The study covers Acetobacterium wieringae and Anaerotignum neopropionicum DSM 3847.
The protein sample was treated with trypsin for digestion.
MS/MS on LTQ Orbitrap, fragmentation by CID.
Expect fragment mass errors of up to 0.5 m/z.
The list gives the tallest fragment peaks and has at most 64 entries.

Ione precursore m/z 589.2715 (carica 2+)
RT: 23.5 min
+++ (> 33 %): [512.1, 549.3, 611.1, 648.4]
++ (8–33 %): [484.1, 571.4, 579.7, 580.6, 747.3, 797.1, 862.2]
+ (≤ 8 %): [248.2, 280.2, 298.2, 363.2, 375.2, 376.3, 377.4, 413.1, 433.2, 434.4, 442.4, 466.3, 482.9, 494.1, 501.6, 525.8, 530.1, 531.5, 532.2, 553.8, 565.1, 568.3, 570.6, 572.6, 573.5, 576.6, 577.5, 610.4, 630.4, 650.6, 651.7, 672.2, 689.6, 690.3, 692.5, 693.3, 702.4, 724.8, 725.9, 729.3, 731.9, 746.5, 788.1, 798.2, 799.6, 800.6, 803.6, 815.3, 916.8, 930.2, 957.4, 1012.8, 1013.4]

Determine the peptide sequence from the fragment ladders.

The precursor, m/z 589.2715 with charge state 2+, has neutral mass 1176.528 Da.

Series: y; read from: C-terminus; start: water plus a proton (19.018):
y2 248.2: +229.2 = maybe D + N, or K/Q + T; order not shown
y3 363.2: +115.0 = D
y4 434.4: +71.2 = A
y5 549.3: +114.9 = D
y6 648.4: +99.1 = V
y7 747.3: +98.9 = V
y8 862.2: +114.9 = D
Remainder from the last y ion to MH+: 315.3 = maybe E + W; order not shown

The b series is read from the N-terminus and starts from a proton (1.007):
b ion 530.1: +529.1 = a stretch of undetermined residues
b ion 930.2: +400.1 = a stretch of undetermined residues
The gap from the last b ion to the whole peptide (MH+, less water) is 229.3, which corresponds to maybe D + N, or K/Q + T; order not shown

Partial sequence: (315.3 Da)DVVDAD(229.2 Da).

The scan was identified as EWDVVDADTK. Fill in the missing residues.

315.3: EW, 315.122 by calculation
229.2: TK, 229.143 by calculation
Whole peptide: calculated 1176.530 Da, measured 1176.528.

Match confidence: near certain, 99%
Interpreted peaks:
648.4  y6
512.1  b4-18
549.3  y5
862.2  y8
747.3  y7
413.1  b3-18
434.4  y4
363.2  y3
530.1  b4
298.2  b2-18
248.2  y2
930.2  b8
630.4  y6-18